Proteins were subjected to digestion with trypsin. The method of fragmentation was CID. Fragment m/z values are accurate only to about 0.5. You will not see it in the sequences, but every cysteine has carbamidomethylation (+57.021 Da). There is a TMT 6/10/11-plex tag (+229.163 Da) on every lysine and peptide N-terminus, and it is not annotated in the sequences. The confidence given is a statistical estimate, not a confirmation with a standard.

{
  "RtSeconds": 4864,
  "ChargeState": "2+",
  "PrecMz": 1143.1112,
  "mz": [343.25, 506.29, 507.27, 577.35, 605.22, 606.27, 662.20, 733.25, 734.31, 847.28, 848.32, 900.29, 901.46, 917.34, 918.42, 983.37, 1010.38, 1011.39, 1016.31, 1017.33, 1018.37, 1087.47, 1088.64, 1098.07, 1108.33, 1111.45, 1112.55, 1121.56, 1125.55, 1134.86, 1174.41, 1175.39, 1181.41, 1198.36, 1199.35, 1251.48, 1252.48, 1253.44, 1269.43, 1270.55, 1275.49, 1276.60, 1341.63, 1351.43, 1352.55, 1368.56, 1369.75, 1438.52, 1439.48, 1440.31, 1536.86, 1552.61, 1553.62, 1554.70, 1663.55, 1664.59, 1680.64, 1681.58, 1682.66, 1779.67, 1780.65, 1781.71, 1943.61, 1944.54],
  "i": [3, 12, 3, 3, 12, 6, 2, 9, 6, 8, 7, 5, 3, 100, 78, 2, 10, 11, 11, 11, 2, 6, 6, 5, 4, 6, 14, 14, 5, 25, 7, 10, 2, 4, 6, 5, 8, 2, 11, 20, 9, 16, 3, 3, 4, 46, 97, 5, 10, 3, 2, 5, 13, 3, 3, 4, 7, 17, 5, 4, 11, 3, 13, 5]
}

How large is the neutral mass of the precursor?
2284.208 Da. Working: subtract the proton mass 1.00728 from the m/z, then multiply by 2.

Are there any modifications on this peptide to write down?
No modification to report.

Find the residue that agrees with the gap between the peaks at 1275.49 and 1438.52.
The residue matching the gap of 163.03 is tyrosine (Y), residue mass 163.06.

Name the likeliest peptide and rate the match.
1) LYVQNYTSAVPGTCLTIR, probability 99%

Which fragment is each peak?
* 917.34 = y8+
* 1368.56 = b10+
* 1134.86 = parent-NH3++
* 605.22 = b3+
* 506.29 = b2+
* 1269.43 = b9+
* 1016.31 = y9+
* 1010.38 = b6+
* 733.25 = b4+
* 1275.49 = y12+
* 847.28 = b5+
* 1252.48 = b9-NH3+
* 1174.41 = y11+
* 1680.64 = y15+
* 1111.45 = b7+
* 1087.47 = y10+
* 734.31 = b4+ isotope
* 606.27 = b3+ isotope
* 900.29 = y8-NH3+
* 1251.48 = b9-H2O+
* 1552.61 = y14+
* 1438.52 = y13+
* 1664.59 = y15-NH3+ isotope
* 1198.36 = b8+
* 1779.67 = y16+
* 343.25 = b1+
* 1663.55 = y15-NH3+
* 901.46 = y8-NH3+ isotope
* 507.27 = b2+ isotope
* 577.35 = a3+
* 662.20 = y5+
* 1181.41 = b8-NH3+
* 1253.44 = b9-NH3+ isotope